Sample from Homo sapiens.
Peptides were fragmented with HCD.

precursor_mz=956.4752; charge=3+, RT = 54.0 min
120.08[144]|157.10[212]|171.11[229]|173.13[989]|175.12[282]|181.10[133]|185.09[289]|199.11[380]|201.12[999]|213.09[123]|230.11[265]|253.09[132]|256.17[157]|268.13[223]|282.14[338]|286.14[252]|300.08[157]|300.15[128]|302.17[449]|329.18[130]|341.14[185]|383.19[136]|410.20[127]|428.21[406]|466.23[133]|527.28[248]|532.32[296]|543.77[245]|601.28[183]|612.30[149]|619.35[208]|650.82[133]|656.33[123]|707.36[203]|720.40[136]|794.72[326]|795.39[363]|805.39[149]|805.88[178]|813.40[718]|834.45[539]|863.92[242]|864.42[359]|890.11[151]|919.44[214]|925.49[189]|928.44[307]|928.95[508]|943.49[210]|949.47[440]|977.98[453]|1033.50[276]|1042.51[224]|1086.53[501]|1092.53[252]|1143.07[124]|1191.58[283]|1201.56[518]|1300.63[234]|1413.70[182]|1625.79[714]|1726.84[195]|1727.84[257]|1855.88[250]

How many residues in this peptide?
26 residues long.

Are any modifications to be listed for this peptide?
The answer is no.

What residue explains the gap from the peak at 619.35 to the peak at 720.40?
A residue mass of 101.05, that of threonine (T), matches the observed gap of 101.05.

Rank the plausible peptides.
- SLTPSPTTQVETPDLVDHDNTSPLFR - 0.99

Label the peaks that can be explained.
mz,ion
175.12,y1
532.32,y4
619.35,y5
720.40,y6
834.45,y7
949.47,y8
1086.53,y9
543.77,y9++
1201.56,y10
601.28,y10++
1300.63,y11
650.82,y11++
1413.70,y12
707.36,y12++
1625.79,y14
813.40,y14++
1726.84,y15
863.92,y15++
1855.88,y16
928.44,y16++
977.98,y17++
1092.53,y19++
1191.58,y21++
201.12,b2
302.17,b3
919.44,y16-H2O++
1033.50,y18-NH3++
173.13,a2
157.10,internal-PS-CO
171.11,internal-TP-CO
181.10,internal-TP-H2O
185.09,internal-PS
199.11,internal-TP
213.09,internal-PD
230.11,internal-TQ
253.09,internal-DH
268.13,internal-TPS-H2O
282.14,internal-PSP
286.14,internal-TPS
300.15,internal-PTT
329.18,internal-TQV
383.19,internal-TPSP
428.21,internal-PTTQ
527.28,internal-PTTQV
612.30,internal-PSPTTQ
656.33,internal-PTTQVE
120.08,F immonium
864.42,y15++ 13C
928.95,y16++ 13C
1727.84,y15 13C

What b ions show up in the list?
b2 and b3.

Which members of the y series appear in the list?
y1, y4, y5, y6, y7, y8, y9, y10, y11, y12, y14, y15, y16, y17, y19 and y21.

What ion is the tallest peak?
Peak m/z 201.12 -> b2: the first 2 residues (SL), charge 1+.

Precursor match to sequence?
That is an error of +1.8 ppm, since the calculated m/z is 956.4734.